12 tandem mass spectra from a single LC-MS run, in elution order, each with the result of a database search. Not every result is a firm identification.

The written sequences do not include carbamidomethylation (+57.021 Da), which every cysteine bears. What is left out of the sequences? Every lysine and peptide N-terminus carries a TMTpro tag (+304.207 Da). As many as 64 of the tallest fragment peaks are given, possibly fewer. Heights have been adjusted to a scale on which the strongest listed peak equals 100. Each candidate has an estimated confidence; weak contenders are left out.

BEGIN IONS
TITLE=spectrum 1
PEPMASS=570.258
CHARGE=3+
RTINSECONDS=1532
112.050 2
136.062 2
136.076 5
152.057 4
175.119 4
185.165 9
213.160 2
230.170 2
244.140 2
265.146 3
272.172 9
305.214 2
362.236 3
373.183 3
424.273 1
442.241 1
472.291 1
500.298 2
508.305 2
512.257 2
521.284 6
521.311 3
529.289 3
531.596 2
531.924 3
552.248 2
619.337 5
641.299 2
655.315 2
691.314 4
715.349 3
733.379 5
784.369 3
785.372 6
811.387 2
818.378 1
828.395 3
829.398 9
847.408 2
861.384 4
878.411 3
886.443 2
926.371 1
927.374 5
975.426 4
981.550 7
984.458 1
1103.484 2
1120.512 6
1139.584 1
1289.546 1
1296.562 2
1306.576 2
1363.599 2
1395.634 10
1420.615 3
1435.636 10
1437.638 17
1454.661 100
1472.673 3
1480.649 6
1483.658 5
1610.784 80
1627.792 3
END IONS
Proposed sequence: GEQNYGERES[+79.9663]R
Confidence: 90%
Monoisotopic mass: 1707.7538 Da | Backbone bonds with an ion: 4 of 10 | Termini: one end was not made by the enzyme
Annotation: 1120.512 y9-H3PO4, 733.379 b4, 619.337 b3, 136.076 imm(Y), 175.119 y1, 715.349 y6-H3PO4, 362.236 b1, 529.289 y4-H3PO4, 878.411 y7-H3PO4, 265.146 y4-H3PO4^2+, 373.183 y3-H3PO4, 244.140 y2-H3PO4, 305.214 cleaved tag

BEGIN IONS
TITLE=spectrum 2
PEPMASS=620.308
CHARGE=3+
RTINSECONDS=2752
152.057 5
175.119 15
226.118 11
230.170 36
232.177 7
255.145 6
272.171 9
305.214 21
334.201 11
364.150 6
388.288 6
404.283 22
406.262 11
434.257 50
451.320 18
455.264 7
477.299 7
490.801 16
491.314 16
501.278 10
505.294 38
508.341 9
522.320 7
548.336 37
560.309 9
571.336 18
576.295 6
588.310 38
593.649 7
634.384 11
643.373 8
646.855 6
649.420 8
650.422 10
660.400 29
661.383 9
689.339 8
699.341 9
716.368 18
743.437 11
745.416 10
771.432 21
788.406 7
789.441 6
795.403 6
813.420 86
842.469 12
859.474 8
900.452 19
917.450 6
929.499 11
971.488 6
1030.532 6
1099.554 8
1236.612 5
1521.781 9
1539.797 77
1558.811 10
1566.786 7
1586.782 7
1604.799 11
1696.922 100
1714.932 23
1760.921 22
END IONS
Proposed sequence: VSTS[+79.9663]QASPQSAASPR as its M+1 isotope
Confidence: 50%
Could also be: VST[+79.9663]SQASPQSAASPR as its M+1 isotope 45%
Localization is not certain.
Annotation for the leading candidate: 813.420 y8, 588.310 y6, 404.283 b1, 305.214 cleaved tag, 900.452 y9, 716.368 y7, 491.314 b2, 175.119 y1, 501.278 y5, 272.171 y2, 661.383 b4-H3PO4, 699.341 y7-NH3, 1099.554 y11, 255.145 y2-NH3, 971.488 y10, 795.403 y8-H2O, 789.441 b5-H3PO4

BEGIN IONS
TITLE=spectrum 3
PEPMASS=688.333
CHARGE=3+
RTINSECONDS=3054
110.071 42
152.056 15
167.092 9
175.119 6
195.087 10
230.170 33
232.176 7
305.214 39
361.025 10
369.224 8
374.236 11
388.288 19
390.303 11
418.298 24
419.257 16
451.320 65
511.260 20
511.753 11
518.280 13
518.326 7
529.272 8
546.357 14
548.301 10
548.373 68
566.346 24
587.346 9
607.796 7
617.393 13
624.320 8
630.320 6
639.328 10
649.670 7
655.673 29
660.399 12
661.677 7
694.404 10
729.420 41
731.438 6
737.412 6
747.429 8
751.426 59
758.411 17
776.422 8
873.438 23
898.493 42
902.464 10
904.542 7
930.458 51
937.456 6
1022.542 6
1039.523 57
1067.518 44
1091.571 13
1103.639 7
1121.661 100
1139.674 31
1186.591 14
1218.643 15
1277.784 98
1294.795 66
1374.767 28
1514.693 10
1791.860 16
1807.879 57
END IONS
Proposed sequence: NVS[+79.9663]GNN[+0.9840]GHFGQDK
Confidence: 90%
Monoisotopic mass: 2061.9766 Da | Backbone bonds with an ion: 8 of 12
Annotation: 451.320 y1, 751.426 y4, 930.458 b7-H3PO4, 1067.518 b8-H3PO4, 110.071 imm(H), 898.493 y5, 305.214 cleaved tag, 655.673 precursor-H3PO4^3+, 566.346 y2, 873.438 b6-H3PO4, 758.411 b5-H3PO4, 419.257 b1, 518.280 y6^2+, 694.404 y3, 1514.693 b12-H3PO4, 587.346 b3-H3PO4, 607.796 b9-H3PO4^2+, 518.326 b2

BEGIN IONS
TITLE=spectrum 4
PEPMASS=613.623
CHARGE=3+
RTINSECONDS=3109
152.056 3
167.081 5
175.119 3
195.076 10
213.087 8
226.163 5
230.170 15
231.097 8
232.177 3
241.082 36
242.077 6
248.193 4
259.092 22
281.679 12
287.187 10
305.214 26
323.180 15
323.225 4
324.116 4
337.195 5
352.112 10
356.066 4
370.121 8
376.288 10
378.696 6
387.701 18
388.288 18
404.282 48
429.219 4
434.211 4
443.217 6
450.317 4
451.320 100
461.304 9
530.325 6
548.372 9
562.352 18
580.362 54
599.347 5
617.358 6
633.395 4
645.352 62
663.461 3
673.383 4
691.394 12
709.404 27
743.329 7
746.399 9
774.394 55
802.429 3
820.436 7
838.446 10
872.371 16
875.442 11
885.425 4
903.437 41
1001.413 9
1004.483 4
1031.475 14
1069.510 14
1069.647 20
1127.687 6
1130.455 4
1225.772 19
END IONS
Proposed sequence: VGS[+79.9663]DEEEEEK
Confidence: 99%
Monoisotopic mass: 1837.8480 Da | Backbone bonds with an ion: 8 of 9 | Termini: one end was not made by the enzyme
Annotation: 451.320 y1, 645.352 b4-H3PO4, 774.394 b5-H3PO4, 580.362 y2, 404.282 b1, 903.437 b6-H3PO4, 241.082 internal-EE-H2O, 709.404 y3, 305.214 cleaved tag, 259.092 internal-EE, 562.352 y2-H2O, 872.371 b5, 281.679 y2-H2O^2+, 691.394 y3-H2O, 376.288 a1, 838.446 y4, 1001.413 b6, 461.304 b2, 231.097 internal-EE-CO, 743.329 b4, 820.436 y4-H2O, 530.325 b3-H3PO4, 226.163 y1^2+, 1130.455 b7

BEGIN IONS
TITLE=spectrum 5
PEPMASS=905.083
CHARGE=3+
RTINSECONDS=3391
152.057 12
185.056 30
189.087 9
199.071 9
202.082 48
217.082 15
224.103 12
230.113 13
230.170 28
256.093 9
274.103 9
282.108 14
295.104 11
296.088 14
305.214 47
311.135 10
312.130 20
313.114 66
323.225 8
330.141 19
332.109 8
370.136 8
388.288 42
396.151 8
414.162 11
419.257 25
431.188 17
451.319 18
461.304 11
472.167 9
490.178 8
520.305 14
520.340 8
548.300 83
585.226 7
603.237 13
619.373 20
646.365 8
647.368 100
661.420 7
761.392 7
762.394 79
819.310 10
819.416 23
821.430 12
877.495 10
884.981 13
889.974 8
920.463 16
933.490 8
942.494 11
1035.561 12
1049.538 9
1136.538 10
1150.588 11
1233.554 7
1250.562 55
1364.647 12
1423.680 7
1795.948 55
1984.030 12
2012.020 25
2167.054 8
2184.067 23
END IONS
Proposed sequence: NEVN[+0.9840]GTSEDIKSEGDTQS[+79.9663]N
Confidence: 70%
Annotation: 647.368 b3, 548.300 b2, 762.394 b4, 202.082 y2-H3PO4, 305.214 cleaved tag, 419.257 b1, 819.416 b5, 619.373 a3, 330.141 y3-H3PO4, 431.188 y4-H3PO4, 920.463 b6, 217.082 internal-SE, 520.305 a2, 230.113 internal-TQ, 603.237 y6-H3PO4, 1364.647 b10, 942.494 b12^2+, 1136.538 b8, 819.310 y8-H3PO4, 256.093 internal-N[+0.9840]GT-H2O, 199.071 internal-SE-H2O, 189.087 internal-TS, 274.103 internal-N[+0.9840]GT, 2167.054 b15-H2O, 933.490 b12-H2O^2+, 332.109 internal-SED, 520.340 internal-KS, 889.974 b11-H2O^2+, 661.420 internal-DIK, 1233.554 b9-H2O

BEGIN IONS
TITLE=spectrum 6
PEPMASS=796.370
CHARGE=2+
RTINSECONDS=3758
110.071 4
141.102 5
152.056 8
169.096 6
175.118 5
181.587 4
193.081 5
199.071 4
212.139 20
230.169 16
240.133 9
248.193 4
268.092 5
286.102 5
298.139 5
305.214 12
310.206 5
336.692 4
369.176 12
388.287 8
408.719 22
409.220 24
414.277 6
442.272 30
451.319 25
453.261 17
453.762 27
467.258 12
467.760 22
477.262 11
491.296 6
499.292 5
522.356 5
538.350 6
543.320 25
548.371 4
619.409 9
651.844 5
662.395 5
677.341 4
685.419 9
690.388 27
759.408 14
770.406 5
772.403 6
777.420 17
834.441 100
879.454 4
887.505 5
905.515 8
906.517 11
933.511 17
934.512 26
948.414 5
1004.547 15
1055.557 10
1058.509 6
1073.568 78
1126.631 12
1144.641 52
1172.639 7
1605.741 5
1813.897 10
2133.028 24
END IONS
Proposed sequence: HTFSGVAS[+79.9663]VESS
Confidence: 70%
Could also be: HTFSGVASVES[+79.9663]S 15%; HTFSGVASVESS[+79.9663] 10%
Localization is not certain.
Annotation for the leading candidate: 834.441 b5, 1073.568 b8-H3PO4, 442.272 b1, 690.388 b3, 543.320 b2, 933.511 b6, 777.420 b4, 1004.547 b7, 759.408 b4-H2O, 305.214 cleaved tag, 467.258 b6^2+, 905.515 a6, 1172.639 b9-H3PO4, 414.277 a1, 193.081 y2, 662.395 a3, 110.071 imm(H)

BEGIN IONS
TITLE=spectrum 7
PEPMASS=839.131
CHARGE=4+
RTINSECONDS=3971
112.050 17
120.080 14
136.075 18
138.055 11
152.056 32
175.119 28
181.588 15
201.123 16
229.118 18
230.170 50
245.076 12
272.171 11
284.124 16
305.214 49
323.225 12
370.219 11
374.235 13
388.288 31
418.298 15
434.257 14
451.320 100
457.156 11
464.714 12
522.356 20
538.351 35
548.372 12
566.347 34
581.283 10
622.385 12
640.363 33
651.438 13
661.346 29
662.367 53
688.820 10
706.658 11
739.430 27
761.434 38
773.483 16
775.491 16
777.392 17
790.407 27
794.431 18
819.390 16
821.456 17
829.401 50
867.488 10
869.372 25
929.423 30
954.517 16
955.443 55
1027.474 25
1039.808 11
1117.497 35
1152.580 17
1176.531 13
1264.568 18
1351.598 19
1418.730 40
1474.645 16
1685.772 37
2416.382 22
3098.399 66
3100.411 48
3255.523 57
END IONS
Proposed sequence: STFVQSPADACTPPDTS[+79.9663]SASEDEGSLRR as its M+1 isotope
Confidence: 30%
Could also be: STFVQSPADACTPPDTSS[+79.9663]ASEDEGSLRR as its M+1 isotope 20%; STFVQSPADACTPPDT[+79.9663]SSASEDEGSLRR as its M+1 isotope 15%; STFVQSPADACTPPDTSSAS[+79.9663]EDEGSLRR as its M+1 isotope 15%
Localization is not certain.
Annotation for the leading candidate: 305.214 cleaved tag, 1685.772 y16-H3PO4, 640.363 b3, 175.119 y1, 739.430 b4, 954.517 b6, 120.080 imm(F), 867.488 b5, 688.820 y13-H3PO4^2+

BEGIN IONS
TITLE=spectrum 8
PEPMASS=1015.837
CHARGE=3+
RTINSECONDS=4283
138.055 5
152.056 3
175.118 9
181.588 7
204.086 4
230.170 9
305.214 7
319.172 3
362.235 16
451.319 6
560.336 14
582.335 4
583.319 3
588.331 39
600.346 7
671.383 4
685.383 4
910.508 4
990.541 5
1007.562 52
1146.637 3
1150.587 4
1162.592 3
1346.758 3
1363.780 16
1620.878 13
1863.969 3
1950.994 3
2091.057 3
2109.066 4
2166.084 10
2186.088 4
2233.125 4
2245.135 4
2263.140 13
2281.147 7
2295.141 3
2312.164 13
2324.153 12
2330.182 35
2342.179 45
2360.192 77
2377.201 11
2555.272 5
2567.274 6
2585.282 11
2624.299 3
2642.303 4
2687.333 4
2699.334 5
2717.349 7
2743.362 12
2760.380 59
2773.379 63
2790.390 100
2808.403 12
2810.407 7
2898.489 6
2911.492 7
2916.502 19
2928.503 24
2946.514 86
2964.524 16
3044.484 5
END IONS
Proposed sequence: GPEPPGS[+79.9663]ASSSSQESLRPPAAAPALGSR
Confidence: 40%
Could also be: GPEPPGSASSSS[+79.9663]QESLRPPAAAPALGSR 20%; GPEPPGSAS[+79.9663]SSSQESLRPPAAAPALGSR 15%; GPEPPGSASS[+79.9663]SSQESLRPPAAAPALGSR 15%
Localization is not certain.
Annotation for the leading candidate: 2360.192 y25-H3PO4, 1007.562 y11, 588.331 b3, 362.235 b1, 1363.780 y14, 560.336 a3, 2263.140 y24-H3PO4, 1620.878 y16, 2166.084 y23-H3PO4, 175.118 y1, 600.346 y6, 305.214 cleaved tag, 990.541 y11-NH3, 2109.066 y22-H3PO4, 582.335 y12^2+, 910.508 y10, 685.383 b4, 671.383 y7, 583.319 y6-NH3, 1146.637 y12-NH3, 1346.758 y14-NH3, 1950.994 y20-H2O, 1863.969 y19-H2O, 319.172 y3

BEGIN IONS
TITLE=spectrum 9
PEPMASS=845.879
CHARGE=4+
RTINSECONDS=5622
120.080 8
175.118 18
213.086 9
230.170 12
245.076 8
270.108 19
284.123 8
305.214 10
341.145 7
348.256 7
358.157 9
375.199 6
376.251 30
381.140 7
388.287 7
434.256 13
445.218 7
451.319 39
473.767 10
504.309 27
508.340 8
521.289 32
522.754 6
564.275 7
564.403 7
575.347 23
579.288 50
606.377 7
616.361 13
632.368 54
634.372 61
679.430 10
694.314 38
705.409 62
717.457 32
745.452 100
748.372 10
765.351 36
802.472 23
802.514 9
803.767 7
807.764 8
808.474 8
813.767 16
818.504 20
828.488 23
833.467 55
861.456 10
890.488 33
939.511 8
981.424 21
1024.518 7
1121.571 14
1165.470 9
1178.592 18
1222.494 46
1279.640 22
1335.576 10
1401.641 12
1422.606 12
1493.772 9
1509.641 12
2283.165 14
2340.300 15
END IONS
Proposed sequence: ESLAQGPDAAT[+79.9663]ADELSSLGSDSEAN[+0.9840]GFAER
Confidence: 90%
Monoisotopic mass: 3379.4901 Da | Backbone bonds with an ion: 12 of 29
Annotation: 705.409 b4, 634.372 b3, 833.467 b5, 579.288 y5, 1222.494 y12-H2O, 694.314 y6, 765.351 y7, 890.488 b6, 521.289 b2, 981.424 y9, 270.108 internal-GPD, 175.118 y1, 434.256 b1, 616.361 b3-H2O, 1509.641 y15-H2O, 1422.606 y14-H2O, 1335.576 y13-H2O, 305.214 cleaved tag, 213.086 internal-PD, 358.157 internal-DEL, 1165.470 y11-H2O, 120.080 imm(F), 284.123 internal-PDA, 245.076 internal-DE, 606.377 a3, 341.145 internal-GPDA, 375.199 y3

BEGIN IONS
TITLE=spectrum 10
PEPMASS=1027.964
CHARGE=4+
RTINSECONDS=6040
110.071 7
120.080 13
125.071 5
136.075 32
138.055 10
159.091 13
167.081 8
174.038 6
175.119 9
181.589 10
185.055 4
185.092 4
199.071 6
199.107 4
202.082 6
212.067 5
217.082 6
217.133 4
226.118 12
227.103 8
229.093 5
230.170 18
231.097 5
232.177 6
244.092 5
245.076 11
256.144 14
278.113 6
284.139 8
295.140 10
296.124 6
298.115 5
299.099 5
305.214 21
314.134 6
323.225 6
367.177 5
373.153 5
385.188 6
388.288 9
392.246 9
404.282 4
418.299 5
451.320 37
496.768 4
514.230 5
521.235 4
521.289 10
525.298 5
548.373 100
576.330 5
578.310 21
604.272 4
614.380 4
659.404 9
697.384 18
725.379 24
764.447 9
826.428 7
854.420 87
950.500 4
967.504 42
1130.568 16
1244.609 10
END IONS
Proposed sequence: SEGFELYNNS[+79.9663]AQN[+0.9840]GSPESPQM[+15.9949]PWTEYSEPK
Confidence: 60%
Could also be: SEGFELYNN[+0.9840]S[+79.9663]AQNGSPESPQM[+15.9949]PWTEYSEPK 10%
Annotation for the leading candidate: 548.373 y2, 854.420 b5, 967.504 b6, 451.320 y1, 136.075 imm(Y), 725.379 b4, 578.310 b3, 305.214 cleaved tag, 697.384 a4, 1130.568 b7, 256.144 internal-PW-CO, 120.080 imm(F), 159.091 imm(W), 226.118 internal-PQ, 1244.609 b8, 521.289 b2, 659.404 y3-H2O, 392.246 b1, 764.447 y4, 167.081 internal-SP-H2O, 227.103 internal-PE, 284.139 internal-PW, 826.428 a5, 296.124 internal-SPE-H2O, 199.071 internal-ES-H2O, 314.134 internal-SPE, 385.188 internal-PWT, 278.113 internal-YN, 217.082 internal-ES, 373.153 internal-PQM[+15.9949], 229.093 internal-NN, 244.092 internal-QN[+0.9840], 367.177 internal-PWT-H2O, 514.230 internal-PWTE, 231.097 internal-TE, 199.107 internal-PE-CO, 185.092 internal-SP

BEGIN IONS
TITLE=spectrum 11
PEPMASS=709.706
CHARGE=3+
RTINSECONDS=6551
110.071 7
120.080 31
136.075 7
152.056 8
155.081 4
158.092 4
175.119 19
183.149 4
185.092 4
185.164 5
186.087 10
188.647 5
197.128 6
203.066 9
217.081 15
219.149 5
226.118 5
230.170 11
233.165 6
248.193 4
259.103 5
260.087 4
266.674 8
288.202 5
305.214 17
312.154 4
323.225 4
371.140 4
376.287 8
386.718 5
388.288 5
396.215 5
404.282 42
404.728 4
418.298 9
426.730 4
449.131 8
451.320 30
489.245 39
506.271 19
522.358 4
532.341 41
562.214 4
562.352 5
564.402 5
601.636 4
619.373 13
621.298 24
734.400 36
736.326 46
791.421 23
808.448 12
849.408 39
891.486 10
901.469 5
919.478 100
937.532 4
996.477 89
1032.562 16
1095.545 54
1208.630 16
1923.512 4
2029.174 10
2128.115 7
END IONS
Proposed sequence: VQSDGQIVFIDDW[+31.9898]IR
Confidence: 90%
Monoisotopic mass: 2126.0969 Da | Backbone bonds with an ion: 14 of 14
Annotation: 919.478 b6, 996.477 y7, 1095.545 y8, 736.326 y5, 404.282 b1, 532.341 b2, 489.245 y3-NH3, 849.408 y6, 734.400 b4, 120.080 imm(F), 621.298 y4, 791.421 b5, 506.271 y3, 175.119 y1, 305.214 cleaved tag, 1208.630 y9, 1032.562 b7, 619.373 b3, 891.486 a6, 186.087 internal-GQ, 203.066 internal-SD, 376.287 a1, 449.131 internal-DDW[+31.9898], 901.469 b6-H2O, 288.202 y2, 562.214 internal-IDDW[+31.9898], 158.092 y1-NH3, 260.087 internal-SDG

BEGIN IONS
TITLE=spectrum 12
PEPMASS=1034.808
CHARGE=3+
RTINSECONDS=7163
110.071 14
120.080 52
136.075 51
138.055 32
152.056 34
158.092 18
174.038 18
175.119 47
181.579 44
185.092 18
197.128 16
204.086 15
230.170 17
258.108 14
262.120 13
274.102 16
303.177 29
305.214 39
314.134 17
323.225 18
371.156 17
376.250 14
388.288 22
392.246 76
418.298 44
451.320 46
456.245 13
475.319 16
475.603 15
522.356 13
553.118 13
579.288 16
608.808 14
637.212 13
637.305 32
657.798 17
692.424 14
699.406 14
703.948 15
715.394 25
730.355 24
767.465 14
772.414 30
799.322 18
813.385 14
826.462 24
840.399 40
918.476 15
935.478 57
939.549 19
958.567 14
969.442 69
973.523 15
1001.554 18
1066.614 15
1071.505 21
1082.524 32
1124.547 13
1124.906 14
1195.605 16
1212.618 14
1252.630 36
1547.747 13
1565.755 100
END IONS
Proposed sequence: SPPEGYAS[+79.9663]DTFPSEGLLEFNFEQR as its M+1 isotope
Confidence: 75%
Could also be: SPPEGYASDT[+79.9663]FPSEGLLEFNFEQR as its M+1 isotope 20%
Localization is not certain.
Annotation for the leading candidate: 1565.755 y13, 392.246 b1, 969.442 y7, 935.478 b6, 120.080 imm(F), 136.075 imm(Y), 175.119 y1, 840.399 y6, 305.214 cleaved tag, 1252.630 y10, 1082.524 y8, 772.414 b5, 303.177 y2, 715.394 b4, 185.092 internal-PS, 158.092 y1-NH3, 314.134 internal-PSE, 371.156 internal-PSEG, 274.102 internal-SEG, 579.288 y4, 1195.605 y9, 258.108 internal-EQ, 1547.747 y13-H2O, 262.120 internal-FN

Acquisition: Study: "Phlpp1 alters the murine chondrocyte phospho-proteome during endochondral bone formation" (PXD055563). Organism of origin: Mus musculus. Conditions of this sample: material: chondrocytes; extract: phosphopeptide enriched (Fe-NTA); fraction: 03. Protein digestion was performed with trypsin. Instrument | Orbitrap Fusion Lumos.